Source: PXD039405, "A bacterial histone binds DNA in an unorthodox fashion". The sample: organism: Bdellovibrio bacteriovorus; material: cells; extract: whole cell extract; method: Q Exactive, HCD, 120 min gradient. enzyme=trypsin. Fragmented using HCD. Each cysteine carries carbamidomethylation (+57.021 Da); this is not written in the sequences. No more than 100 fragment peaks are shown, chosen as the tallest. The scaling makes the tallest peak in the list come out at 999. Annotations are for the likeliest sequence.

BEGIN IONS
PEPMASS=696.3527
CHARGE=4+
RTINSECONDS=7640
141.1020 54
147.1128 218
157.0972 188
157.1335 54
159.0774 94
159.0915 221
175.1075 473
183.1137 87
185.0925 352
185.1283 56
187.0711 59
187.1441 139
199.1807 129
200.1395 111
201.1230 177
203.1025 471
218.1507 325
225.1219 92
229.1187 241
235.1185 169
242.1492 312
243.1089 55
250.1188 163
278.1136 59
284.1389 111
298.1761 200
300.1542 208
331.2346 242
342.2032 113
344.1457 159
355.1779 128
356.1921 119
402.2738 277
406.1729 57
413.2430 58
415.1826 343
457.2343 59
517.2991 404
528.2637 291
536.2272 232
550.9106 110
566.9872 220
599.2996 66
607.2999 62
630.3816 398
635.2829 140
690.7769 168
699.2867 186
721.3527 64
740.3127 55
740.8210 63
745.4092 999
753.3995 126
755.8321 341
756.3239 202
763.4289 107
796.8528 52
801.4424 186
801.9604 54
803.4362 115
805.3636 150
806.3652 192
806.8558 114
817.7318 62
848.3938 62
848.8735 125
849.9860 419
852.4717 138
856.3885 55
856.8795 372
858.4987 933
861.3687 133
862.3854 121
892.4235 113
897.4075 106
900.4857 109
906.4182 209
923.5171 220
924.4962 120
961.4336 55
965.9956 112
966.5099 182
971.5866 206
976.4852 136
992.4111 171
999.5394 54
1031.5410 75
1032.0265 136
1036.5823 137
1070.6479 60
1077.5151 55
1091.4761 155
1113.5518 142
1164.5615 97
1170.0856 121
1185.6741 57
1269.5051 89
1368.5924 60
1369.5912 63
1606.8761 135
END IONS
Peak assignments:
y1 +K 147.1128
y2 +A 218.1507
y3 +L 331.2346
y4 +A 402.2738
y5 +D 517.2991
y6 +I 630.3816
y7 +D 745.4092
y8 +L 858.4987
y9 +I 971.5866
y10 +V 1070.6479
y11 +D 1185.6741
y14++ +PHW 803.4362
y17++ +TSH 965.9956
y18++ +M 1031.5410
y20++ +NY 1170.0856
b2 +TT 203.1025
b6 721.3527
b14++ 856.8795
b15++ +V 906.4182
y2-H2O 200.1395
y2-NH3 201.1230
b2-H2O 185.0925
b3-H2O 298.1761
b15-H2O++ 897.4075
a2 175.1075
AL-CO internal 157.1335
DA-CO internal 159.0774
AL internal 185.1283
DA internal 187.0711
LD internal 229.1187
HP internal 235.1185
LQ internal 242.1492
QN internal 243.1089
NY-CO internal 250.1188
NY internal 278.1136
IDA internal 300.1542
ILD internal 342.2032
DID internal 344.1457
LQN internal 356.1921
QNY internal 406.1729
IDAL internal 413.2430
DIDA internal 415.1826
PHWD internal 536.2272
W immonium 159.0915
Peptide candidates:
1. TTLQNYMTSHPHWDVILDIDALAK, very strong
Modified residues: none
Calculated monoisotopic mass: 2781.3796 Da
Mass error: +0.8 ppm
Bonds covered: 16 of 23
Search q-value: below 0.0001
Source protein: Prolyl oligopeptidase family protein (Bd3466, Q6MHS4)
Position in protein: 109-132
Order not shown by the fragments: L3-Q4, N5-Y6, T8-H10, P11-W13